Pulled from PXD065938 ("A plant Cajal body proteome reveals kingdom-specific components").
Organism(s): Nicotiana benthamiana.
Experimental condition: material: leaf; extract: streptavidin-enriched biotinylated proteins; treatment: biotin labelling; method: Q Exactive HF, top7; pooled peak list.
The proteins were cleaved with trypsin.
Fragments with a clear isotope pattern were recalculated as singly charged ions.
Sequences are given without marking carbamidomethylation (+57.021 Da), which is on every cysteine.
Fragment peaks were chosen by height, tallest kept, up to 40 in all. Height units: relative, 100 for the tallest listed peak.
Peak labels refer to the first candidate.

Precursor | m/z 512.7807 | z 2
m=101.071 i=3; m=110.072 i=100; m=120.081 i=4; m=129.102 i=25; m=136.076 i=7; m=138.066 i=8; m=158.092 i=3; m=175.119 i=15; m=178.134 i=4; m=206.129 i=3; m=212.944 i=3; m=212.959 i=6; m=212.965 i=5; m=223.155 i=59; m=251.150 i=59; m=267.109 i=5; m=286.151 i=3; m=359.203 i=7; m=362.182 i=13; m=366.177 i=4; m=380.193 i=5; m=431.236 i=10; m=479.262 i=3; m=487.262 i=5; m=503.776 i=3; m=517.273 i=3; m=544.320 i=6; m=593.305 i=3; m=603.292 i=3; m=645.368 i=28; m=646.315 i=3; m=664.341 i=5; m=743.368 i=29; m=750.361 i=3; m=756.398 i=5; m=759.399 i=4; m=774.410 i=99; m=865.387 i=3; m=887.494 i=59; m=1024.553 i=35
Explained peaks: {"y1+": 175.12, "y4+": 431.24, "y5+": 544.32, "y6+": 645.37, "y7+": 774.41, "y8+": 887.49, "b2+": 251.15, "b3+": 380.19, "y1-NH3+": 158.09, "y2-NH3+": 286.15, "y7-H2O+": 756.40, "b3-H2O+": 362.18, "a2+": 223.16, "precursor-H2O++": 503.78, "precursor+": 1024.55, "Q immonium": 101.07, "H immonium": 110.07}
Candidates, best first:
- HLETLGAQR - confident, 99%
Mods: none; Theoretical neutral mass: 1023.5461 Da; Precursor mass error: +0.7 ppm; Share of listed intensity explained: 78%; Backbone bonds with an ion: 6 of 8; Neutral mass: 1023.547 Da; Residues whose order the peaks leave open: G6-Q8